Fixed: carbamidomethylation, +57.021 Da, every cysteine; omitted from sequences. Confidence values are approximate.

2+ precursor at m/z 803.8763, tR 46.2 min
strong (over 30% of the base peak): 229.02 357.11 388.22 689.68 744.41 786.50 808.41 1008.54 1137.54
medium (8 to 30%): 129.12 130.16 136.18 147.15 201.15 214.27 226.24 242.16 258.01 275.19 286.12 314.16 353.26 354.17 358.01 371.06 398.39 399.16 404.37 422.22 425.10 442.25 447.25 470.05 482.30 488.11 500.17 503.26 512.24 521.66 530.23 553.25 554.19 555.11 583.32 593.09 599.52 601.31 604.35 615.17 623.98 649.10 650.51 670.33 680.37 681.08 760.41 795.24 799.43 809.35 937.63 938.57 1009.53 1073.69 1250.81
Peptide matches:
1) VEQLEAEPSAMM[Oxidation]QK 0.80
2) VEQLEAEPSAM[Oxidation]MQK 0.20
Same sequence; the site is what is uncertain.
From protein: Small ribosomal subunit protein bS6 (rpsF, A9W8G4)
Protein positions: 93-106
Neutral mass: 1605.738 Da
Explained peaks for the first candidate:
147.15: y1
275.19: y2
422.22: y3
553.25: y4
808.41: y7
1008.54: y9
1137.54: y10
689.68: y12 2+
229.02: b2
357.11: b3
670.33: b6
799.43: b7
129.12: y1-H2O
201.15: a2
442.25: a4
358.01: b3 iso1
809.35: y7 iso1
1009.53: y9 iso1

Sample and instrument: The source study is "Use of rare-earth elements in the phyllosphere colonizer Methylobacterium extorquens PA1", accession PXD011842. Derived from Methylorubrum extorquens PA1. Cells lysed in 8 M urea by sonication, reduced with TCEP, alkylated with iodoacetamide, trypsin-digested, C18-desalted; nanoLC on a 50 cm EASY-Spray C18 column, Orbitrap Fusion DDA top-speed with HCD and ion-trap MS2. Conditions of this sample: strain: PA1; material: bacterial cells. Digestion of the proteins employed trypsin. The mass spectrometer used was Orbitrap Fusion, with HCD as the fragmentation method. Expect fragment mass errors of up to 0.5 m/z.